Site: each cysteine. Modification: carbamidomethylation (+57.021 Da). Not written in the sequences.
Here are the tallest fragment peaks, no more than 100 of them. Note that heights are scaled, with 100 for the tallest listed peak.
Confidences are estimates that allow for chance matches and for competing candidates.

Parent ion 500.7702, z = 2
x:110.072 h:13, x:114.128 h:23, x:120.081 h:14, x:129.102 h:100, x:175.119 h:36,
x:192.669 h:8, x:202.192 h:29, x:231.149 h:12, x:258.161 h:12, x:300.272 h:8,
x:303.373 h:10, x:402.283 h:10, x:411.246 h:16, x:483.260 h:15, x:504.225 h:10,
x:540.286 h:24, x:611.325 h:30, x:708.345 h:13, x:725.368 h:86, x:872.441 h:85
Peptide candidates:
1. KFNAEVHR (secure)
Modified residues: none
Elemental formula: C44H69N15O12
Theoretical neutral mass: 999.5250 Da
Mass error: +0.8 ppm
Intensity explained: 59%
Bonds covered: 6 of 7
Explained peaks: 110.07 -> immonium H | 120.08 -> immonium F | 175.12 -> y1 | 258.16 -> b2-18 | 411.25 -> y3 | 540.29 -> y4 | 611.33 -> y5 | 708.35 -> y6-17 | 725.37 -> y6 | 872.44 -> y7

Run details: Cleaved with trypsin. Tandem mass spectra were obtained on Q Exactive by means of HCD fragmentation.